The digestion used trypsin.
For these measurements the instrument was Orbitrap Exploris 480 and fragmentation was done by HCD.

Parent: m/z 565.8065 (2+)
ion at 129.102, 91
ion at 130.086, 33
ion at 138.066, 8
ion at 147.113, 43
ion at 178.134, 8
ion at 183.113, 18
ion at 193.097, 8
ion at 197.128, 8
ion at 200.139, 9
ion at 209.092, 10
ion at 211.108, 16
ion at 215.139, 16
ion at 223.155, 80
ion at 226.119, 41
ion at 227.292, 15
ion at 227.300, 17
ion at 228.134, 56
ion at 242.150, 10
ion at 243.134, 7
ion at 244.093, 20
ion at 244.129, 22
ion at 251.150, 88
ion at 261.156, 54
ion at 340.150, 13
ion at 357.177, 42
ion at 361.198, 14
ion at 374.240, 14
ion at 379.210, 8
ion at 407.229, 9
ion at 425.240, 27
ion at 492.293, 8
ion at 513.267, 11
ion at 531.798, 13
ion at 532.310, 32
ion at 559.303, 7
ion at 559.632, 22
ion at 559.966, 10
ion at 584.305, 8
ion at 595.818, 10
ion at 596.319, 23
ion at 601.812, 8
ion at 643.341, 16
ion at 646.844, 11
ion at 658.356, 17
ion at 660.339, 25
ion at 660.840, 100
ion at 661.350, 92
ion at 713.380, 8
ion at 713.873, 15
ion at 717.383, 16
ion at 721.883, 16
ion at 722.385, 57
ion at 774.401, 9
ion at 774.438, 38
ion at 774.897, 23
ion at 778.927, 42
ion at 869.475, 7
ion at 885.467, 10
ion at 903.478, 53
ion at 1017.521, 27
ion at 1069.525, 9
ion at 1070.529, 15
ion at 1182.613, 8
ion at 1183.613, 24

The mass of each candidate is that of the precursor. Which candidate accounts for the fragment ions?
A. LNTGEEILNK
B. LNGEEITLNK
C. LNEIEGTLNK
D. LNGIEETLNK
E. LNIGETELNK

C, which is LNEIEGTLNK.

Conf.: 0.99
Labelled peaks: 129.102 y1-18 | 130.086 y1-17 | 147.113 y1 | 200.139 a2 | 211.108 b2-17 | 228.134 b2 | 244.129 y2-17 | 261.156 y2 | 340.150 b3-17 | 357.177 b3 | 374.240 y3 | 379.210 y7-17^2 | 532.310 y5 | 643.341 y6-18 | 661.350 y6 | 774.438 y7 | 885.467 y8-18 | 903.478 y8 | 1017.521 y9